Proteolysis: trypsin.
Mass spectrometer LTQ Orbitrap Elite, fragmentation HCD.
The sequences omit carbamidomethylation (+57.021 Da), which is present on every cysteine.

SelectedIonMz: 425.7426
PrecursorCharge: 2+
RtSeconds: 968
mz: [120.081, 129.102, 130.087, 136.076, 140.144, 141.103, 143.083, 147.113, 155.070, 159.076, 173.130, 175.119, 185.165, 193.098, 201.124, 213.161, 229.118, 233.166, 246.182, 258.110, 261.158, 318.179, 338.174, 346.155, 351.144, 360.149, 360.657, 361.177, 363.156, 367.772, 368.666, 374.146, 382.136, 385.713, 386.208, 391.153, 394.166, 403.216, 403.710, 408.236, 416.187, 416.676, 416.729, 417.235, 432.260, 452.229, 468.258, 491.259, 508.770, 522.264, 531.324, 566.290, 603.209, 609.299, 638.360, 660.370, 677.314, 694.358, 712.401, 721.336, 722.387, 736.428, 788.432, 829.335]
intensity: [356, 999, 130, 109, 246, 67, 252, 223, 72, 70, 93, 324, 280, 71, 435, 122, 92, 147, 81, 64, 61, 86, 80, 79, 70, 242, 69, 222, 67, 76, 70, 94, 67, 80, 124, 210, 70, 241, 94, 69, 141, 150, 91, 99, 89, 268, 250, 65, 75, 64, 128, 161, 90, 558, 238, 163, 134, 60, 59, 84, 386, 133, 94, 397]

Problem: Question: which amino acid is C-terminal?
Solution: K, lysine.

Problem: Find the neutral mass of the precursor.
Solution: (m/z − 1.00728) × 2 = 849.471 Da.

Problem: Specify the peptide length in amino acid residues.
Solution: The peptide is 9 residues long.

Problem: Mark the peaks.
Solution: y1 (147.113), y3 (261.158), y4 (318.179), y6 (522.264), y7 (609.299), y8 (722.387), y1-H2O (129.102), y1-NH3 (130.087), prec-NH3++ (417.235), F immonium (120.081)

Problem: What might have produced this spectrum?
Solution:
- KLSGFGGGK, probability 0.99